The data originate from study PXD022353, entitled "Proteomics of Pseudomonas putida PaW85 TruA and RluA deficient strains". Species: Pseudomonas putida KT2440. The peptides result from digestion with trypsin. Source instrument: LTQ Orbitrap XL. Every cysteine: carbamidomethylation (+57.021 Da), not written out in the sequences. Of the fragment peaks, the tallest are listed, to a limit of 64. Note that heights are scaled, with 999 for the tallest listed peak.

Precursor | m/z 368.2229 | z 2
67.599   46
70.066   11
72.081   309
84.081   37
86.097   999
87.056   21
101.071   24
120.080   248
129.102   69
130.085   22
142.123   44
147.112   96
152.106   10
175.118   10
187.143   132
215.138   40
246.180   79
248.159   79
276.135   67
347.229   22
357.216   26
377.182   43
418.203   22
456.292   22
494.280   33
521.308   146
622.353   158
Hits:
* TLFGAVK | 70%
Neutral mass: 734.431 Da
Fragment ions: y1 at 147.112, y2 at 246.180, y5 at 521.308, b2 at 215.138, y1-H2O at 129.102, y1-NH3 at 130.085, y4-NH3 at 357.216, a2 at 187.143, int. FGA at 276.135, immonium V at 72.081, immonium K-NH3 at 84.081, immonium L/I at 86.097, immonium F at 120.080